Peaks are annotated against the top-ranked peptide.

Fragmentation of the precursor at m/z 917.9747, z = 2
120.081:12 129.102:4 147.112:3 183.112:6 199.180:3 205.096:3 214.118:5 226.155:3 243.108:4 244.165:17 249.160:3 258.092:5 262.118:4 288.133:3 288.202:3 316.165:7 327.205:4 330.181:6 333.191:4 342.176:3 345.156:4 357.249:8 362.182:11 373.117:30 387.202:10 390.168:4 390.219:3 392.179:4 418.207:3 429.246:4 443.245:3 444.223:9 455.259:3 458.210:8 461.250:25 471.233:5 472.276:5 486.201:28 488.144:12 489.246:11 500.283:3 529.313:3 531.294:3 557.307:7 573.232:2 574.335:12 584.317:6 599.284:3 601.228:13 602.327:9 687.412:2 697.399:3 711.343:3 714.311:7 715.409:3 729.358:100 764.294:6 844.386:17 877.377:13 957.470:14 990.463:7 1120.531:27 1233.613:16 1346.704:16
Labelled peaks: 147.112 -> y1 | 244.165 -> y2 | 357.249 -> y3 | 472.276 -> y4 | 729.358 -> y6 | 844.386 -> y7 | 957.470 -> y8 | 1120.531 -> y9 | 1233.613 -> y10 | 1346.704 -> y11 | 489.246 -> b6 | 602.327 -> b7 | 715.409 -> b8 | 129.102 -> y1-H2O | 226.155 -> y2-H2O | 711.343 -> y6-H2O | 471.233 -> b6-H2O | 584.317 -> b7-H2O | 697.399 -> b8-H2O | 461.250 -> a6 | 574.335 -> a7 | 205.096 -> int GF | 214.118 -> int GGV | 258.092 -> int PC(+57.02) | 262.118 -> int GFG | 327.205 -> int GGVL | 373.117 -> int DPC(+57.02) | 392.179 -> int YID | 486.201 -> int IDPC(+57.02) | 488.144 -> int DPC(+57.02)D | 120.081 -> imm. F
Match: AGFGGVLLYIDPC(+57.02)DLPK
How sure: firm
Modified residues: carbamidomethylation on C13 | Molecular formula: C85H131N19O24S | Monoisotopic mass: 1833.9335 Da | Bond coverage: 10 of 16 | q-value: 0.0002 | Residues the ladder does not order: A1-V6, P12-C13

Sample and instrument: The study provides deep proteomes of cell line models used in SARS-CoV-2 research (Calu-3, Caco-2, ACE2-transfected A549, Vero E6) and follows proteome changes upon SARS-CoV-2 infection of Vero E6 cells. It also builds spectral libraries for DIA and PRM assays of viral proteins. Experimental condition: material: cells. Protease used: trypsin. Spectra from Orbitrap Fusion Lumos.